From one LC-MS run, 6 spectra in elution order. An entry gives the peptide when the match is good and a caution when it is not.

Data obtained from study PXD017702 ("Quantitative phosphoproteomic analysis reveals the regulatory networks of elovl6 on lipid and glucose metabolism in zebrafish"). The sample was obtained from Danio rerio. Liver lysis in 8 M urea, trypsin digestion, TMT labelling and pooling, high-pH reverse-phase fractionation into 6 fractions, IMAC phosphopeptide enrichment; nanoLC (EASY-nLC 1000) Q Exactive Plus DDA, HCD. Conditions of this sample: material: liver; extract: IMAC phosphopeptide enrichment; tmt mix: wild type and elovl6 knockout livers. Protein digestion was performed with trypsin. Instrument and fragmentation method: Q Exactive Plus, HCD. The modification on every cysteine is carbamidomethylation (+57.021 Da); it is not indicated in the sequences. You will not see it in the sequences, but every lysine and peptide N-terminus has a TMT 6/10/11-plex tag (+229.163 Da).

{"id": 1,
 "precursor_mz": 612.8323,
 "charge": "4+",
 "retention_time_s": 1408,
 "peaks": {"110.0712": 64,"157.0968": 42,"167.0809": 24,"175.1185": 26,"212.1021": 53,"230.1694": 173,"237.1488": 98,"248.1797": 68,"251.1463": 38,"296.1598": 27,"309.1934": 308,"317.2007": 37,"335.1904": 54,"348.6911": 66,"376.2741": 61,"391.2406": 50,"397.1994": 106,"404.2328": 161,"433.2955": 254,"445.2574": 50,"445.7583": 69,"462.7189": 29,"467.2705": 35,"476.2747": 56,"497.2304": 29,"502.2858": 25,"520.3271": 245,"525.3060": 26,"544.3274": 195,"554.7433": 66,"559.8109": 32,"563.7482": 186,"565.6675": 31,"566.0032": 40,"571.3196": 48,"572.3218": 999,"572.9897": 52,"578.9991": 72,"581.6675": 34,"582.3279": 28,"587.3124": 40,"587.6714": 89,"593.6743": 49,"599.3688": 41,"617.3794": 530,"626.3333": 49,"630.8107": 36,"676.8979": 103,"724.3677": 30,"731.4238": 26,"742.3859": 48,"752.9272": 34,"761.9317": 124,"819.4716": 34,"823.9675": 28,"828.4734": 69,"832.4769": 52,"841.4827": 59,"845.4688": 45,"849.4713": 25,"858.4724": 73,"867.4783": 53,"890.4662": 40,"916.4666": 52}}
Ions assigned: 376.2741 (y1 +K); 433.2955 (y2 +G); 520.3271 (y3 +S); 617.3794 (y4 +P); 309.1934 (y4^2); 731.4238 (y5 +N); 828.4734 (y6 +P); 890.4662 (y12^2); 626.3333 (y13^3 +P); 317.2007 (b1 +S); 404.2328 (b2 +S); 572.3218 (b4 +PA); 867.4783 (b7 +PPT); 676.8979 (b9^2 +QK); 916.4666 (b13^2); 599.3688 (y4-H2O); 841.4827 (y12-H3PO4^2); 849.4713 (b7-H2O); 761.9317 (b11-H3PO4^2); 544.3274 (a4); 212.1021 (int PN); 296.1598 (int PPT); 230.1694 (whole tag)
Assignment: SSPAPPTQKTS[Phospho]PNPSGK, probability 85%; alternatively SSPAPPTQKT[Phospho]SPNPSGK, probability 10%
The site of the modification is ambiguous.

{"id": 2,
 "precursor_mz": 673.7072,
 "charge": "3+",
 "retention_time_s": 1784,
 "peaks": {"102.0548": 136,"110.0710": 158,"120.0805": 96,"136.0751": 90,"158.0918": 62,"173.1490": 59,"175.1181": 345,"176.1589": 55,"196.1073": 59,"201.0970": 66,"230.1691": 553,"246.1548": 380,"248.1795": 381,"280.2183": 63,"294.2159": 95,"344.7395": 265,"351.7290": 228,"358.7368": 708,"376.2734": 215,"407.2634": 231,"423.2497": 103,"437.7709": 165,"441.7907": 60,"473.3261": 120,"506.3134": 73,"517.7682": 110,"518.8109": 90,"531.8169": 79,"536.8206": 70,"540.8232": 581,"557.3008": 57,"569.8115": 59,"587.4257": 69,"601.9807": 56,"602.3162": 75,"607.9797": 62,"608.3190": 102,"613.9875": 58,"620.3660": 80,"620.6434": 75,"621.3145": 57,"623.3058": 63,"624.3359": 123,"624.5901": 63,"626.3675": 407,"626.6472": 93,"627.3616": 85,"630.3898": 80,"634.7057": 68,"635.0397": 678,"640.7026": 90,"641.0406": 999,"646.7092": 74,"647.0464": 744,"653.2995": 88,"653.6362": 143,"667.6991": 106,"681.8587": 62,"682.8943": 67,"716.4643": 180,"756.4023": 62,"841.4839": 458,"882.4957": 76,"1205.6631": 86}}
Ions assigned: 175.1181 (y1 +R); 246.1548 (y2 +A); 630.3898 (y6); 841.4839 (y8 +PN); 587.4257 (b1 +K); 294.2159 (b1^2); 716.4643 (b2 +E); 358.7368 (b2^2); 407.2634 (b3^2 +P); 506.3134 (b5^2 +PT); 158.0918 (y1-NH3); 1205.6631 (y12-H3PO4); 540.8232 (b6-H3PO4^2); 641.0406 (p-H3PO4^3); 667.6991 (p-H2O^3); 102.0548 (imm E); 230.1691 (whole tag)
Assignment: KEPPTS[Phospho]PNSALIAR, probability 98%

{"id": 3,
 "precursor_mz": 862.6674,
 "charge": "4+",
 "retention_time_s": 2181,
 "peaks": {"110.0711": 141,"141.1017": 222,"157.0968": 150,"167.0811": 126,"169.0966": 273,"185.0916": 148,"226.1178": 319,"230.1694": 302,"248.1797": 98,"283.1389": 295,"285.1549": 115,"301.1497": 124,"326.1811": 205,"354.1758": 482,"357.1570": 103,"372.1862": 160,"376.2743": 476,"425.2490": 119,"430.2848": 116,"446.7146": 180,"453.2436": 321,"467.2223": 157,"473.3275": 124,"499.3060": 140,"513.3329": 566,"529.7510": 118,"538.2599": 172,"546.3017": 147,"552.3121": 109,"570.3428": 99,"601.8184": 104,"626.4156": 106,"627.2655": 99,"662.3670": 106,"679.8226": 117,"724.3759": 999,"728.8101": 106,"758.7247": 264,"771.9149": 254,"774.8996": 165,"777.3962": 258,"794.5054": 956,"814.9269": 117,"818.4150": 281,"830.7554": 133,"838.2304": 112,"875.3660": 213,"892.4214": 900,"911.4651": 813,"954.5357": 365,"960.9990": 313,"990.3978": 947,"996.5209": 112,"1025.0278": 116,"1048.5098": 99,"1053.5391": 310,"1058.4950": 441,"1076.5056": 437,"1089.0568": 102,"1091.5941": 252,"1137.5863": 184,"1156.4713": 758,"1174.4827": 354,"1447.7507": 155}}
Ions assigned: 376.2743 (y1 +K); 513.3329 (y2 +H); 626.4156 (y3 +I); 794.5054 (y5 +PA); 954.5357 (y6 +C); 1091.5941 (y7 +H); 546.3017 (y7^2); 1447.7507 (y10 +PMQ); 724.3759 (y10^2); 774.8996 (y11^2 +T); 818.4150 (y12^2 +S); 911.4651 (y14^2 +VS); 960.9990 (y15^2 +V); 996.5209 (y16^2 +A); 1025.0278 (y17^2 +G); 1053.5391 (y18^2 +G); 1089.0568 (y19^2 +A); 1137.5863 (y20^2 +P); 758.7247 (y20^3); 430.2848 (b2 +SL); 875.3660 (b5 +S[Phospho]YD); 990.3978 (b6 +D); 1174.4827 (b8 +PS); 601.8184 (y8-NH3^2); 499.3060 (b3-H3PO4); 662.3670 (b4-H3PO4); 777.3962 (b5-H3PO4); 892.4214 (b6-H3PO4); 1076.5056 (b8-H3PO4); 1156.4713 (b8-H2O); 141.1017 (int PA-CO); 157.0968 (int PS-CO); 167.0811 (int PS-H2O); 169.0966 (int PA); 185.0916 (int PS); 226.1178 (int PAG); 283.1389 (int PAGG); 285.1549 (int GGAV); 354.1758 (int PAGGA); 357.1570 (int PMQ); 453.2436 (int PAGGAV); 467.2223 (int PSPAGG); 110.0711 (imm H); 230.1694 (whole tag)
Assignment: SLS[Phospho]YDDPSPAGGAVVSSTPMQHCPAIHK, probability 90%; alternatively S[Phospho]LSYDDPSPAGGAVVSSTPMQHCPAIHK, probability 10%
The site of the modification is ambiguous.

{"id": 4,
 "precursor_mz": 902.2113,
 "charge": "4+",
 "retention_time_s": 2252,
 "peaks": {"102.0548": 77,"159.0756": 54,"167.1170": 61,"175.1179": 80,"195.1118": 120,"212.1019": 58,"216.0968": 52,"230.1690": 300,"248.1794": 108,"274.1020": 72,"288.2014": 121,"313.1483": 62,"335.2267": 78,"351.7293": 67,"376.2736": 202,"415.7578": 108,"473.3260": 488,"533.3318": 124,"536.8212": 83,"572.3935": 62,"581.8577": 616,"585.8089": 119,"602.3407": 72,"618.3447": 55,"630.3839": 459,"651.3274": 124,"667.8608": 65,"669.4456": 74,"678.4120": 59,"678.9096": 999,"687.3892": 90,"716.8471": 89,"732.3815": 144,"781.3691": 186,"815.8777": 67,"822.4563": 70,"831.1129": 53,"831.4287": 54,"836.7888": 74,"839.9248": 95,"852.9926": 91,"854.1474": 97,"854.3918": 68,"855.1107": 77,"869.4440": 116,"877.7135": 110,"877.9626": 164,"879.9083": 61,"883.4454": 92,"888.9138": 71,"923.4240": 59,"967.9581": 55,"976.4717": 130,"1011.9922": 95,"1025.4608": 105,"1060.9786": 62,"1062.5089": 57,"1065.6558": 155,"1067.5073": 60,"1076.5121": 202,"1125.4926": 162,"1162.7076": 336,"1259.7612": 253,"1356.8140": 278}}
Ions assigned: 175.1179 (y1 +R); 288.2014 (y2 +L); 1065.6558 (y7); 533.3318 (y7^2); 1162.7076 (y8 +P); 581.8577 (y8^2); 1259.7612 (y9 +P); 630.3839 (y9^2); 1356.8140 (y10 +P); 678.9096 (y10^2); 585.8089 (b6^2); 651.3274 (b7^2 +M); 716.8471 (b8^2 +M); 781.3691 (b9^2 +E); 888.9138 (b11^2 +SQ); 1025.4608 (b14^2 +SAD); 1060.9786 (b15^2 +A); 1125.4926 (b16^2 +E); 415.7578 (b4-H3PO4^2); 536.8212 (b6-H3PO4^2); 602.3407 (b7-H3PO4^2); 667.8608 (b8-H3PO4^2); 732.3815 (b9-H3PO4^2); 815.8777 (b10-H2O^2); 839.9248 (b11-H3PO4^2); 879.9083 (b11-H2O^2); 883.4454 (b12-H3PO4^2); 923.4240 (b12-H2O^2); 976.4717 (b14-H3PO4^2); 1011.9922 (b15-H3PO4^2); 1076.5121 (b16-H3PO4^2); 877.7135 (p-H3PO4^4); 159.0756 (int SA); 167.1170 (int PP-CO); 195.1118 (int PP); 216.0968 (int SQ); 274.1020 (int SAD); 102.0548 (imm E); 230.1690 (whole tag); 877.9626 (p-H3PO4^4 iso1)
Assignment: S[Phospho]KSSLEMMESQSADAEPPPPPKPELR, probability 75%; alternatively SKSS[Phospho]LEMMESQSADAEPPPPPKPELR, probability 15%; alternatively SKS[Phospho]SLEMMESQSADAEPPPPPKPELR, probability 10%
The site of the modification is ambiguous.

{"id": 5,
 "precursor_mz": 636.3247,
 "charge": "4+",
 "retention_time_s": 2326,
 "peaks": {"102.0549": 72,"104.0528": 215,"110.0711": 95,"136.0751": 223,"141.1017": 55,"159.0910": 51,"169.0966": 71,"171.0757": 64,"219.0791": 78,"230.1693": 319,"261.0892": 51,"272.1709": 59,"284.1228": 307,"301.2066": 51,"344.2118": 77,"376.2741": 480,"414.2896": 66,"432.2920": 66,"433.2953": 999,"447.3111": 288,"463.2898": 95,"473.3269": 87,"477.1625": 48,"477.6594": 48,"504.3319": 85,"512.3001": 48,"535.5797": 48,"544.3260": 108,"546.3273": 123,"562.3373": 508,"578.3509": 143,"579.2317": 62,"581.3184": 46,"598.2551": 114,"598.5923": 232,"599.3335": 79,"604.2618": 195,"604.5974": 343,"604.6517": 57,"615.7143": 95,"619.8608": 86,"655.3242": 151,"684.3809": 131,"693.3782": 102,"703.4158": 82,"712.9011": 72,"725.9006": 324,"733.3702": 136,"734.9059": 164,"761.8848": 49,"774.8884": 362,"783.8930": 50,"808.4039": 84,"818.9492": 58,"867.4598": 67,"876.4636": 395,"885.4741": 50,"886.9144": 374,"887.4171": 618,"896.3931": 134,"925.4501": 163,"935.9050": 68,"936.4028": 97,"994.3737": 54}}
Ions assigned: 376.2741 (y1 +K); 433.2953 (y2 +G); 562.3373 (y3 +E); 693.3782 (y4 +M); 808.4039 (y5 +D); 301.2066 (b1 +A); 414.2896 (b2 +I); 463.2898 (b6^2); 733.3702 (b10^2); 783.8930 (b11^2 +T); 925.4501 (b14^2 +PAD); 544.3260 (y3-H2O); 935.9050 (y14-NH3^2); 546.3273 (b8-H3PO4^2); 619.8608 (b9-H3PO4^2); 684.3809 (b10-H3PO4^2); 734.9059 (b11-H3PO4^2); 774.8884 (b11-H2O^2); 818.9492 (b13-H3PO4^2); 876.4636 (b14-H3PO4^2); 141.1017 (int PA-CO); 169.0966 (int PA); 261.0892 (int ME); 284.1228 (int PAD); 102.0549 (imm E); 104.0528 (imm M); 230.1693 (whole tag); 936.4028 (y14-NH3^2 iso1)
Assignment: AIIQNRPS[Phospho]FETPADMEGK, probability 99%

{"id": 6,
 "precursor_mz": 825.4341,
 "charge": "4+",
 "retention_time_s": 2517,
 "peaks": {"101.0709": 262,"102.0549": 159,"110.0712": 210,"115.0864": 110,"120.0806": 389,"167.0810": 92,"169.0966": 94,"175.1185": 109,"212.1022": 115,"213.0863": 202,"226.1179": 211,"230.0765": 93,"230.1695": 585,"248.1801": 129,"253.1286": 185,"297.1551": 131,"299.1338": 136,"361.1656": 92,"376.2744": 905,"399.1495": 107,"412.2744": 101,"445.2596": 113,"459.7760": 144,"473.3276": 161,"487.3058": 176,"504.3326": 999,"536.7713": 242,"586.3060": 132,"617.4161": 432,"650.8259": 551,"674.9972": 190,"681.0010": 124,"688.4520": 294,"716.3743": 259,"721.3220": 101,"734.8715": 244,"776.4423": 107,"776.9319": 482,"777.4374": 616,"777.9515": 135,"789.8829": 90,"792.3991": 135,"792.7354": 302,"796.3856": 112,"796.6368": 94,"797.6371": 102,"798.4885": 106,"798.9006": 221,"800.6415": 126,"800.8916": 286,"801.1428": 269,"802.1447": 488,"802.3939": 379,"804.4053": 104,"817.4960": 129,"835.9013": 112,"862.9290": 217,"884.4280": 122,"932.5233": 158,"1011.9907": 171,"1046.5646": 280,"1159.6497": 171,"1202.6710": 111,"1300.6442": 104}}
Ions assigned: 376.2744 (y1 +K); 504.3326 (y2 +Q); 617.4161 (y3 +I); 688.4520 (y4 +A); 817.4960 (y5 +E); 932.5233 (y6 +D); 1046.5646 (y7 +N); 1159.6497 (y8 +I); 536.7713 (b7^2); 586.3060 (b8^2 +V); 1300.6442 (b9 +E); 650.8259 (b9^2); 734.8715 (b11^2 +PA); 798.9006 (b12^2 +Q); 862.9290 (b13^2 +Q); 487.3058 (y2-NH3); 412.2744 (b2-H3PO4); 1202.6710 (b9-H3PO4); 1011.9907 (b16-H2O^2); 169.0966 (int PA); 230.0765 (int ND); 297.1551 (int PAQ); 101.0709 (imm Q); 102.0549 (imm E); 110.0712 (imm H); 230.1695 (whole tag)
Assignment: S[Phospho]LPSLHQVEPAQQSQTVINDEAIQK, probability 50%; alternatively SLPS[Phospho]LHQVEPAQQSQTVINDEAIQK, probability 45%
The site of the modification is ambiguous.